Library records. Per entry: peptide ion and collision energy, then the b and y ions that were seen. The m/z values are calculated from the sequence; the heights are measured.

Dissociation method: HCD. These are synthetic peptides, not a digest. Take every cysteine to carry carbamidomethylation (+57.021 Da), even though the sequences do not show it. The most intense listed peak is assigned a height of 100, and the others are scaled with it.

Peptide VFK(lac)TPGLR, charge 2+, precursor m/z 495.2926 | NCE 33
175.1190 23 y1
221.6423 2 y4 2+
247.1441 9 b2
288.2030 2 y2
345.2245 2 y3
372.2242 2 y6 2+
442.2773 62 y4
445.7584 14 y7 2+
447.2602 12 b3
543.3250 73 y5
548.3079 2 b4
743.4410 100 y6
890.5094 25 y7

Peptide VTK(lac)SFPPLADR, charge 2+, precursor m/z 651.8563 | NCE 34
175.1190 29 y1
201.1234 23 b2
290.1459 4 y2
334.6899 7 y6 2+
361.1830 4 y3
401.2395 5 b3
488.2715 3 b4
571.3198 13 y5
668.3726 100 y6
815.4410 30 y7
902.4730 67 y8
1102.5891 21 y9

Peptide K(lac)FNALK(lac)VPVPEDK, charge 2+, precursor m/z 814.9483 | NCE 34
147.1128 5 y1
262.1397 15 y2
348.1918 14 b2
391.1823 3 y3
462.2347 20 b3
488.2351 100 y4
533.2719 17 b4
587.3035 4 y5
646.3559 8 b5
684.3563 52 y6
783.4247 16 y7
846.4720 4 b6
945.5404 2 b7
983.5408 11 y8
1096.6249 7 y9
1167.6620 5 y10
1281.7048 10 y11
1428.7733 2 y12

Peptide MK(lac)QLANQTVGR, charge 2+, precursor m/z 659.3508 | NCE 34
175.1190 100 y1
232.1404 8 y2
331.2088 2 y3
332.1638 17 b2
432.2565 5 y4
460.2224 8 b3
560.3151 5 y5
674.3580 13 y6
745.3951 21 y7
858.4792 22 y8
986.5378 28 y9
1143.5826 12 b10

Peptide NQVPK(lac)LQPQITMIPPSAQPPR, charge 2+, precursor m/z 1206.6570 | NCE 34
175.1190 15 y1
243.1088 37 b2
342.1772 14 b3
369.2245 12 y3
568.3202 4 y5
639.3461 3 b5
752.4050 3 y7
752.4301 3 b6
849.4577 100 y8
880.4887 5 b7
962.5418 6 y9
1093.5823 4 y10
1194.6300 15 y11
1435.7726 4 y13
1532.8253 58 y14
1660.8839 10 y15
1660.9091 10 b14
1773.9680 3 y16

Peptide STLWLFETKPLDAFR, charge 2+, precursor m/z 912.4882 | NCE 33
175.1190 14 y1
189.0870 8 b2
302.1711 14 b3
322.1874 2 y2
393.2245 41 y3
488.2504 28 b4
508.2514 5 y4
601.3344 12 b5
612.3246 10 y10 2+
621.3355 2 y5
668.8666 9 y11 2+
718.3882 60 y6
748.4028 3 b6
761.9062 10 y12 2+
818.4483 6 y13 2+
846.4832 21 y7
947.5309 43 y8
978.4931 2 b8
1076.5735 42 y9
1223.6418 100 y10
1336.7260 56 y11
1522.8053 14 y12

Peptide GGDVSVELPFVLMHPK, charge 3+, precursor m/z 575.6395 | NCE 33
115.0502 17 b2
147.1128 7 y1
230.0771 82 b3
244.1656 26 y2
329.1456 6 b4
381.2245 23 y3
416.1776 3 b5
484.7729 34 y8 2+
512.2650 13 y4
515.2460 2 b6
541.3150 5 y9 2+
625.3490 23 y5
644.2886 2 b7
724.4174 26 y6
757.3727 2 b8
871.4858 17 y7
968.5386 100 y8
1081.6227 8 y9
1210.6653 12 y10

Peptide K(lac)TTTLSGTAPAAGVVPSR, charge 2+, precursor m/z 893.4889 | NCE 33
175.1190 8 y1
262.1510 1 y2
302.1711 24 b2
359.2037 33 y3
403.2187 12 b3
427.2481 1 y9 2+
458.2722 13 y4
504.2664 6 b4
557.3406 2 y5
614.3621 9 y6
617.3505 2 b5
685.3992 5 y7
704.3825 1 b6
756.4363 3 y8
793.4308 1 y17 2+
853.4890 70 y9
862.4517 1 b8
924.5261 27 y10
933.4888 1 b9
1025.5739 15 y11
1082.5953 52 y12
1169.6273 100 y13
1282.7114 28 y14
1383.7590 17 y15
1427.7740 1 b15
1484.8068 19 y16
1585.8544 4 y17